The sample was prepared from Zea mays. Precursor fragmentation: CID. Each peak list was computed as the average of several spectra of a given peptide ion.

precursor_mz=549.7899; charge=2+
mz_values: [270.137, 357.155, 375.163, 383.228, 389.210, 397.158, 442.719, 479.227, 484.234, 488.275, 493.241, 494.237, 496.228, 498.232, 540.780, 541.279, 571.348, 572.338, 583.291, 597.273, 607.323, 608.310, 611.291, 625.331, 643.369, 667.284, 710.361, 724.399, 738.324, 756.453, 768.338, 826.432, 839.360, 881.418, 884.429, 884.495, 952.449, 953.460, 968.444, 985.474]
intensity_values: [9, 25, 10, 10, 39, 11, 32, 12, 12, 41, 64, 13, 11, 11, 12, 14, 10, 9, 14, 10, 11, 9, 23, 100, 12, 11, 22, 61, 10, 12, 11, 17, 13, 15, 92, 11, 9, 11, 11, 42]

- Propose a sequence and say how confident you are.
  LTC(+57.02)VHVGNAK, confident, 99%

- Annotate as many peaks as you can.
  * 389.210 = y4
* 488.275 = y5
* 625.331 = y6
* 724.399 = y7
* 884.429 = y8
* 442.719 = y8^2
* 985.474 = y9
* 493.241 = y9^2
* 375.163 = b3
* 611.291 = b5
* 710.361 = b6
* 881.418 = b8
* 952.449 = b9
* 608.310 = y6-NH3
* 968.444 = y9-NH3
* 484.234 = y9-H2O^2
* 357.155 = b3-H2O
* 583.291 = a5
* 540.780 = prec-H2O^2
* 397.158 = int C(+57.02)VH
* 496.228 = int C(+57.02)VHV
* 541.279 = prec-H2O^2 iso1

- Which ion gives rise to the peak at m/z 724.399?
  m/z 724.399 corresponds to y7, i.e. the last 7 residues (VHVGNAK), charge 1+.